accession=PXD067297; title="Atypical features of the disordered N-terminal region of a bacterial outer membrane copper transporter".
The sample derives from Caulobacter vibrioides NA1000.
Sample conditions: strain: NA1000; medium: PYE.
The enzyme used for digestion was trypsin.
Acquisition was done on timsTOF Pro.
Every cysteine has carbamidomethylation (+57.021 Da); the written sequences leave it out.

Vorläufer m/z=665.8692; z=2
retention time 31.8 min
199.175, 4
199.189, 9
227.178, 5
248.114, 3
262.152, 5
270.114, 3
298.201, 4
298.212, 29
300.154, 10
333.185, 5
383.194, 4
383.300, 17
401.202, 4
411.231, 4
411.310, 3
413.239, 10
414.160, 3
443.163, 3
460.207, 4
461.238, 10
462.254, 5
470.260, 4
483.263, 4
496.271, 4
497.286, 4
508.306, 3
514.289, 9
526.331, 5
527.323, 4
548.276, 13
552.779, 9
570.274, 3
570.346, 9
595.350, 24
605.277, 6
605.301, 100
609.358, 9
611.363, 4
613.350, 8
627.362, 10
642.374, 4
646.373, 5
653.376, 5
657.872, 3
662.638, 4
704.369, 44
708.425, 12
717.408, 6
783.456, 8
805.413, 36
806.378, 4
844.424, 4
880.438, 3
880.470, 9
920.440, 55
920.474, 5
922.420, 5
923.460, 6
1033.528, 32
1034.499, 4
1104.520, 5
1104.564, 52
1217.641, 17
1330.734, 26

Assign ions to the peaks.
262.152 y2+ +SR, 333.185 y3+ +A, 461.238 y5+ +GA, 548.276 y6+ +S, 605.301 y7+ +G, 704.369 y8+ +V, 805.413 y9+ +T, 920.440 y10+ +D, 1033.528 y11+ +I, 1104.564 y12+ +A, 552.779 y12++, 1217.641 y13+ +L, 227.178 b2+ +IL, 298.212 b3+ +A, 526.331 b5+ +ID, 627.362 b6+ +T, 783.456 b8+ +VG, 508.306 b5-H2O+, 609.358 b6-H2O+, 708.425 b7-H2O+, 1330.734 precursor+, 300.154 int AID, 401.202 int AIDT, 413.239 int LAID

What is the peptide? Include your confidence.
ILAIDTVGSGAASR
Certainty: 99%